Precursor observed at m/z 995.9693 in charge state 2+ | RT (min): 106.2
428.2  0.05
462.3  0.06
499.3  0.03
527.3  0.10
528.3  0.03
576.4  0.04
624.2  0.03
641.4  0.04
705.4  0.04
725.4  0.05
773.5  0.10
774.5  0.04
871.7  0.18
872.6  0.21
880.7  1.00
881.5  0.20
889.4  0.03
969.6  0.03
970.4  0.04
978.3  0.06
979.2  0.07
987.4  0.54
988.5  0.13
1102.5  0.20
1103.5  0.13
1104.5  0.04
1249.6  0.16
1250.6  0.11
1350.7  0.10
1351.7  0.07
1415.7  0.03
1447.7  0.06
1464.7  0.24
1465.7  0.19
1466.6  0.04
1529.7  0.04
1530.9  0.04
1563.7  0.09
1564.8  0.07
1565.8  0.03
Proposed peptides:
  GC[Propionamide]PVVNTFDPANENPFAK [likely, 75%]
  anything else [unlikely, 25%]
Identified fragments: 428.2 b4 | 462.3 y4 | 499.3 a5 | 527.3 b5 | 528.3 b5 13C | 576.4 y5 | 624.2 b6-NH3 | 641.4 b6 | 705.4 y6 | 725.4 b7-NH3 | 773.5 y14-H2O²⁺ | 880.7 y16²⁺ | 889.4 b8 | 969.6 y9-H2O | 970.4 y9-NH3 | 987.4 y9 | 988.5 y9 13C | 1102.5 y10 | 1103.5 y10 13C | 1249.6 y11 | 1250.6 y11 13C | 1350.7 y12 | 1351.7 y12 13C | 1415.7 b13 | 1447.7 y13-NH3 | 1464.7 y13 | 1465.7 y13 13C | 1529.7 b14 | 1530.9 b14 13C | 1563.7 y14 | 1564.8 y14 13C

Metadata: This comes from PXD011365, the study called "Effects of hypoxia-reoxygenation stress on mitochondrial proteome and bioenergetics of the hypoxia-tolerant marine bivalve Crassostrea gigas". Organism: Magallana gigas. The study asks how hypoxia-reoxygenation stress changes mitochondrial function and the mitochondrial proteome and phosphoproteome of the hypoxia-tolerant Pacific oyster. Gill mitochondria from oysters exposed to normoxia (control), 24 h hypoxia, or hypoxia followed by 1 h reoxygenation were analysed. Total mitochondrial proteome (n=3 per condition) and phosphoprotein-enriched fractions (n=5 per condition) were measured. Sample details: material: gill mitochondria; extract: phosphoprotein-enriched mitochondrial proteins. Protease: trypsin. Which fragmentation method? CID. The fragment scans are low resolution (about ±0.5 m/z).